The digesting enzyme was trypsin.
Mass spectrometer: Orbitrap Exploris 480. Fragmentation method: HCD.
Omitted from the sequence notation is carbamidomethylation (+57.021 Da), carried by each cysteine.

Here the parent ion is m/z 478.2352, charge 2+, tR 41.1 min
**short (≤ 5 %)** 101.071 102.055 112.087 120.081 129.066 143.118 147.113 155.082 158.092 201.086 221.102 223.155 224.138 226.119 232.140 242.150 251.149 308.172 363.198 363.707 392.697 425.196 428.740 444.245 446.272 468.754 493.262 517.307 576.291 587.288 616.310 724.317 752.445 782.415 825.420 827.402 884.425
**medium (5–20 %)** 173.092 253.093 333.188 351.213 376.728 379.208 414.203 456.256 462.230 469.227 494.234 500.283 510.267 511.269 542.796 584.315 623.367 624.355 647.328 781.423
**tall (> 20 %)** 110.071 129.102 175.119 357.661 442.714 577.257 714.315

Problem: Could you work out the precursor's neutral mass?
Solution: A neutral mass of 954.456 Da follows from (m/z − 1.00728) × 2.

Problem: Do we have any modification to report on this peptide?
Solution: No modifications to list.

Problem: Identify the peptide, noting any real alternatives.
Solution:
#1 AGLHDETGR | 0.99

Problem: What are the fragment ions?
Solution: 101.071 a2; 102.055 imm E; 110.071 imm H; 112.087 imm R-NH3; 129.066 b2; 158.092 y1-NH3; 175.119 y1; 223.155 internal-LH-CO; 224.138 b3-H2O; 232.140 y2; 242.150 b3; 251.149 internal-LH; 253.093 internal-HD; 308.172 internal-GLH; 333.188 y3; 351.213 a4; 357.661 y6^2; 379.208 b4; 414.203 y7^2; 442.714 y8^2; 462.230 y4; 469.227 p-H2O^2; 494.234 b5; 577.257 y5; 714.315 y6; 827.402 y7; 884.425 y8

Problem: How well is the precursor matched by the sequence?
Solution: By calculation the m/z is 478.2332, which means an error of +4.1 ppm.

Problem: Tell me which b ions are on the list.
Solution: b2, b3, b4 and b5.

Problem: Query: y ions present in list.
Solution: y1, y2, y3, y4, y5, y6, y7 and y8.